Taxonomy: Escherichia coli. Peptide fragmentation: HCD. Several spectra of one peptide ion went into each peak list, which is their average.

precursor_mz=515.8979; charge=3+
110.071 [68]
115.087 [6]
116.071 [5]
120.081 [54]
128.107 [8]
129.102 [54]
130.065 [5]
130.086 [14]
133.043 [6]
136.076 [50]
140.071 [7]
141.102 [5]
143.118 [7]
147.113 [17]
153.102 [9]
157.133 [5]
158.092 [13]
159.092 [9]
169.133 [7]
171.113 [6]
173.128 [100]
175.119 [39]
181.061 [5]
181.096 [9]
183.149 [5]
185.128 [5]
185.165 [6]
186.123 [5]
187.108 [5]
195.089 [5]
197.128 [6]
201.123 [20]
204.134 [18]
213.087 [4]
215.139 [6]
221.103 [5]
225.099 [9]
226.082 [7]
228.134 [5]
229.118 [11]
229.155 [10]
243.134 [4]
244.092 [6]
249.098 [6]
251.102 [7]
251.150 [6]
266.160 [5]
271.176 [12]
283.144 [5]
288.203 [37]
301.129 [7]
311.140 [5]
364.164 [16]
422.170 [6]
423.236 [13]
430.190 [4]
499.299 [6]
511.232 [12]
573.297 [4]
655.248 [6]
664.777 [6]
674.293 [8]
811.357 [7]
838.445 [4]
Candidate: SLQDYQHYFC[Carbamidomethyl]GK, 99%
Mods: carbamidomethylation on C10
Intensity explained: 58%
Cleavages seen: 7 of 11
Annotated peaks:
m/z 110.071: H immonium
m/z 120.081: F immonium
m/z 129.102: y1-H2O
m/z 130.086: y1-NH3
m/z 133.043: C(cam) immonium
m/z 136.076: Y immonium
m/z 147.113: y1
m/z 173.128: a2
m/z 186.123: y2-H2O
m/z 187.108: y2-NH3
m/z 201.123: b2
m/z 204.134: y2
m/z 244.092: int QD
m/z 283.144: int YF-CO
m/z 301.129: int HY
m/z 311.140: int YF
m/z 364.164: y3
m/z 511.232: y4
m/z 664.777: y10-NH3 2+
m/z 674.293: y5
m/z 811.357: y6